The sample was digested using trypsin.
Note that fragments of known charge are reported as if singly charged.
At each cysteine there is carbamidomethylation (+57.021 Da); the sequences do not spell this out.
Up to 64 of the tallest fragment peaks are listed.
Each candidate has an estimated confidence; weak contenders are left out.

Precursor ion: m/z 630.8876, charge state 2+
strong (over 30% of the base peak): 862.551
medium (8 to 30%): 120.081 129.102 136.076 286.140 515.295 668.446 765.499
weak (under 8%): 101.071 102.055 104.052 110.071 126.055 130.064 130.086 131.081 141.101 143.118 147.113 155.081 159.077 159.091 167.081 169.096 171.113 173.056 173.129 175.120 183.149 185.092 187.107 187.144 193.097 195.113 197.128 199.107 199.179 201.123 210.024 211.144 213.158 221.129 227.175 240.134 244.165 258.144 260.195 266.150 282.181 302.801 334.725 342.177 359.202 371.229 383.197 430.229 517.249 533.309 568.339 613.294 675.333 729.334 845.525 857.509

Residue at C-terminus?
It is arginine (R).

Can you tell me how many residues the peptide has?
A total of 12 residues.

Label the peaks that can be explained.
175.120 y(1); 668.446 y(6); 334.725 y(6)^2+; 765.499 y(7); 862.551 y(8); 173.056 b(2); 286.140 b(3); 845.525 y(8)-NH3; 258.144 a(3); 183.149 int(LP-CO); 195.113 int(PP); 199.179 int(LL-CO); 211.144 int(LP); 213.158 int(LV); 227.175 int(LL)

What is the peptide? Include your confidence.
GDLLPPPLVLAR (confident)